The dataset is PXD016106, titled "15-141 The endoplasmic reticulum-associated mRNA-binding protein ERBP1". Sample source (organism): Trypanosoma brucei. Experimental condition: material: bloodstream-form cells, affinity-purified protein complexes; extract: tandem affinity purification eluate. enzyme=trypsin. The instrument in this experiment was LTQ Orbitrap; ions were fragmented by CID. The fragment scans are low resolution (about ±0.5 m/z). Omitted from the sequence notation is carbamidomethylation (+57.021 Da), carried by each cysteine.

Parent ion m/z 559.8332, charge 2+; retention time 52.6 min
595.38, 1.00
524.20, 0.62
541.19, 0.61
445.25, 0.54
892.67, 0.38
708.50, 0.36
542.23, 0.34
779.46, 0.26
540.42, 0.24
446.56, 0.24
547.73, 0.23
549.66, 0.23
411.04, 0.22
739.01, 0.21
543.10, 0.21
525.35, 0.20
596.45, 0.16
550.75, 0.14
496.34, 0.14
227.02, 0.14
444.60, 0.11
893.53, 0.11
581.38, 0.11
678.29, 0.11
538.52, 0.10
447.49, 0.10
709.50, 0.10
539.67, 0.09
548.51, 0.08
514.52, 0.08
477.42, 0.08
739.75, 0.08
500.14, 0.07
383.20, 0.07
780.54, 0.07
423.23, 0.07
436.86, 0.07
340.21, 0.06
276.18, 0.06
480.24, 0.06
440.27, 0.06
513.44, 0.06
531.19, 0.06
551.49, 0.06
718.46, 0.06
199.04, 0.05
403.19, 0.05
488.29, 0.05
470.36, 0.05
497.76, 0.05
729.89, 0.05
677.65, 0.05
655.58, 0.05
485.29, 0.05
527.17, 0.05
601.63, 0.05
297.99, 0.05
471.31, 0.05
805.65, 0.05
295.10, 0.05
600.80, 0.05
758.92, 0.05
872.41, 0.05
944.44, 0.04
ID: LLLALGDFTR
ID confidence: 0.99
Monoisotopic mass: 1117.6495 Da
Precursor error: +2.1 ppm
Intensity explained: 41%
Bond coverage: 7 of 9
Protein: RNA polymerase-associated protein CTR9 (Tb03.3K10.260, Q57V64)
Residues: 273-282
Measured neutral mass: 1117.652 Da
Order not shown by the fragments: T9-R10
Peak identities:
595.38, 1.00 y5
524.20, 0.62 b5
541.19, 0.61 n/a
445.25, 0.54 n/a
892.67, 0.38 y8
708.50, 0.36 y6
542.23, 0.34 n/a
779.46, 0.26 y7
540.42, 0.24 n/a
446.56, 0.24 n/a
547.73, 0.23 n/a
549.66, 0.23 n/a
411.04, 0.22 n/a
739.01, 0.21 n/a
543.10, 0.21 n/a
525.35, 0.20 b5 iso1
596.45, 0.16 y5 iso1
550.75, 0.14 n/a
496.34, 0.14 n/a
227.02, 0.14 b2
444.60, 0.11 n/a
893.53, 0.11 y8 iso1
581.38, 0.11 b6
678.29, 0.11 n/a
538.52, 0.10 y4
447.49, 0.10 n/a
709.50, 0.10 y6 iso1
539.67, 0.09 n/a
548.51, 0.08 n/a
514.52, 0.08 n/a
477.42, 0.08 n/a
739.75, 0.08 n/a
500.14, 0.07 n/a
383.20, 0.07 n/a
780.54, 0.07 y7 iso1
423.23, 0.07 y3
436.86, 0.07 n/a
340.21, 0.06 b3
276.18, 0.06 y2
480.24, 0.06 n/a
440.27, 0.06 n/a
513.44, 0.06 n/a
531.19, 0.06 n/a
551.49, 0.06 n/a
718.46, 0.06 n/a
199.04, 0.05 n/a
403.19, 0.05 n/a
488.29, 0.05 n/a
470.36, 0.05 n/a
497.76, 0.05 n/a
729.89, 0.05 n/a
677.65, 0.05 n/a
655.58, 0.05 n/a
485.29, 0.05 n/a
527.17, 0.05 n/a
601.63, 0.05 n/a
297.99, 0.05 n/a
471.31, 0.05 n/a
805.65, 0.05 n/a
295.10, 0.05 n/a
600.80, 0.05 n/a
758.92, 0.05 n/a
872.41, 0.05 n/a
944.44, 0.04 n/a